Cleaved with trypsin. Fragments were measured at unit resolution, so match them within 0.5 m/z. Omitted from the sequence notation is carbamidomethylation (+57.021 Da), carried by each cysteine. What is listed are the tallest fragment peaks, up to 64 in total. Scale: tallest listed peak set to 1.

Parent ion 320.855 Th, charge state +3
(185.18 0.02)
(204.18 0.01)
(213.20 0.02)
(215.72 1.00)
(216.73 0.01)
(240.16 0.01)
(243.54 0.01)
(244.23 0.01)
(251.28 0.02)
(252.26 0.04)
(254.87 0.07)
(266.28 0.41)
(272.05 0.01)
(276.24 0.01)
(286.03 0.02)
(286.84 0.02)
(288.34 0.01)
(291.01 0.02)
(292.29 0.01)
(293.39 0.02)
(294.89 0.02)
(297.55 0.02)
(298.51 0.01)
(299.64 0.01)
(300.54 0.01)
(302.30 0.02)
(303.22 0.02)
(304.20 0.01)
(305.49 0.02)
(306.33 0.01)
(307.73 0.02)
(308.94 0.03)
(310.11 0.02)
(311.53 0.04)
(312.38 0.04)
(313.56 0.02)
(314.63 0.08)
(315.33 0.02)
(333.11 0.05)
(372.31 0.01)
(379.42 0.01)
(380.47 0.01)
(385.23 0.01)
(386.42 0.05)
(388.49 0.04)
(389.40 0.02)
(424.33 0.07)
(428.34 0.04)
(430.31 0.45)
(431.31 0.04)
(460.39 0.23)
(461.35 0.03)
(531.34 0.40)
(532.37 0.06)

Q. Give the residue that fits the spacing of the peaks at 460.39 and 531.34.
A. The spacing of 70.95 matches alanine (A), whose residue mass is 71.04.

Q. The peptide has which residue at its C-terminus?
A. Lysine, K.

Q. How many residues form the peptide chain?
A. Peptide length = 9 residues.

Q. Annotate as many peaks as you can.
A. y3 333.11 | y4 430.31 | y4 2+ 215.72 | y5 2+ 251.28 | b4 460.39 | b5 531.34 | b5 2+ 266.28 | y4 M+1 431.31 | b4 M+1 461.35 | b5 M+1 532.37

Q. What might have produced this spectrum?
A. KLAFAPGEK, probability 99%

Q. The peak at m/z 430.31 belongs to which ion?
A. The peak at m/z 430.31 belongs to y4, i.e. the last 4 residues (PGEK), charge 1+.

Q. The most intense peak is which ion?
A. The peak at m/z 215.72 belongs to y4 2+, i.e. the last 4 residues (PGEK), charge 2+.